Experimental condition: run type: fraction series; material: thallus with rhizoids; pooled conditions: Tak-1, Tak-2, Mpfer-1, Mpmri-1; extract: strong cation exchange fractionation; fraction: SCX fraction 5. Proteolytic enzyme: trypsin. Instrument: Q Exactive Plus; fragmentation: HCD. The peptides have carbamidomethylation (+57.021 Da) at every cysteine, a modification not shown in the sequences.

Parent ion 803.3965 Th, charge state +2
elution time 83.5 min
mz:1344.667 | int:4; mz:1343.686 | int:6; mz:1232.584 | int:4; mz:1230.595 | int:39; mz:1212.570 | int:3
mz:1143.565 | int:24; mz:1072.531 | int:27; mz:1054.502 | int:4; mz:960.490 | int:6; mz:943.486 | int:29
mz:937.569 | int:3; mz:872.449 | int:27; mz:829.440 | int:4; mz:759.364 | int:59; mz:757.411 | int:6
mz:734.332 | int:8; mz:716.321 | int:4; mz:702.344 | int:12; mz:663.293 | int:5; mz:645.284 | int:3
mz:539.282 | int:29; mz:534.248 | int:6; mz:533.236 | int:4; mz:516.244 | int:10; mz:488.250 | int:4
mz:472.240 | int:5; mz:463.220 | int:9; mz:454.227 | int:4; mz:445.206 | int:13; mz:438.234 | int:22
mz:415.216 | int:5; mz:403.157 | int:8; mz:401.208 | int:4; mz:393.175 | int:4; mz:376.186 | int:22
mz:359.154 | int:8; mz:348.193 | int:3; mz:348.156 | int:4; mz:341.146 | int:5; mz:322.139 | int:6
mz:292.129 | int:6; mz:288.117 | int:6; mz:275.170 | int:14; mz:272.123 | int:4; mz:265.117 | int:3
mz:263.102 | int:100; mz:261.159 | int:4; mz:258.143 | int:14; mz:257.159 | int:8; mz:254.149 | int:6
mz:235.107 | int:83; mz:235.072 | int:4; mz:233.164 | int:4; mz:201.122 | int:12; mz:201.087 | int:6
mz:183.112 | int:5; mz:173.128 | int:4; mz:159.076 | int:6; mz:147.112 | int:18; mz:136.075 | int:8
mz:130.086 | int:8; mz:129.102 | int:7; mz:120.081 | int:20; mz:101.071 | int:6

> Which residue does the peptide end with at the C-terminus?
Lysine (K).

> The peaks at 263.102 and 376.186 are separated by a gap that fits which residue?
The residue mass of leucine or isoleucine (L/I) is 113.084, which matches the gap of 113.084.

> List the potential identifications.
DFLSAEALGYTYQK
Confidence: 99%
Alternative assignments: nothing close

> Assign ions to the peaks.
y1 (147.11), y2 (275.17), y3 (438.23), y4 (539.28), y5 (702.34), y6 (759.36), y7 (872.45), y8 (943.49), y9 (1072.53), y10 (1143.57), y11 (1230.60), y12 (1343.69), b2 (263.10), b3 (376.19), b4 (463.22), b6 (663.29), b7 (734.33), y1-H2O (129.10), y1-NH3 (130.09), y2-H2O (257.16), y2-NH3 (258.14), b4-H2O (445.21), b5-H2O (516.24), b6-H2O (645.28), b7-H2O (716.32), a2 (235.11), a3 (348.19), int(SA) (159.08), int(LS-CO) (173.13), int(LS-H2O) (183.11), int(AE) (201.09), int(LS) (201.12), int(FL-CO) (233.16), int(FL) (261.16), int(YT) (265.12), int(AEA) (272.12), int(SAE) (288.12), int(YQ) (292.13), int(GYT) (322.14), int(SAEA) (359.15), int(TYQ) (393.18), immonium Q (101.07), immonium F (120.08), immonium Y (136.08)

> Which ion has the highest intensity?
mz=263.102; ion=b2; description=the first 2 residues (DF), charge 1+